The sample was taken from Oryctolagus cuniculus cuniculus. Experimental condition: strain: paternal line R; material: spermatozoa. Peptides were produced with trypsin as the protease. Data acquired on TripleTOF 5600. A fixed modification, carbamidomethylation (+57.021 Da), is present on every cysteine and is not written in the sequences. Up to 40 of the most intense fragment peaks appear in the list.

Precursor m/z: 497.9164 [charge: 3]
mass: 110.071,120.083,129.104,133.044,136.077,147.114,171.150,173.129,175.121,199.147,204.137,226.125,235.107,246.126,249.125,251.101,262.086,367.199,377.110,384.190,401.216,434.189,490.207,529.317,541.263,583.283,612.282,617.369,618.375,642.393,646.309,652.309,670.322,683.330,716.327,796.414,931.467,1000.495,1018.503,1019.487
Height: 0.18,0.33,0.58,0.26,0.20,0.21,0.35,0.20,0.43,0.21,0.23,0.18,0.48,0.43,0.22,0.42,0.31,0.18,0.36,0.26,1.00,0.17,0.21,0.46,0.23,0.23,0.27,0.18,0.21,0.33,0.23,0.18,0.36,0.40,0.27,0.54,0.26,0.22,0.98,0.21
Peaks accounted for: 175.12 = y1 | 401.22 = y3 | 529.32 = y4 | 642.39 = y5 | 931.47 = y7 | 1018.50 = y8 | 646.31 = y10(2+) | 384.19 = y3-NH3 | 1000.50 = y8-H2O | 173.13 = a2 | 133.04 = imm(C(cam))
Suggested sequence: VTCLSCELKPER
Confidence: 99%
PTMs: only the fixed ones
Formula: C61H106N18O21S2
Theoretical neutral mass: 1490.7221 Da
Precursor mass error: +3.5 ppm
Bond coverage: 7 of 11
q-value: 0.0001
From protein: Dipeptidyl peptidase 4 (FAP, G1T1C1)
Species: Oryctolagus cuniculus
Measured neutral mass: 1490.727 Da
Order taken from the database: V1-T2, C3-L4, C6-E7, P10-E11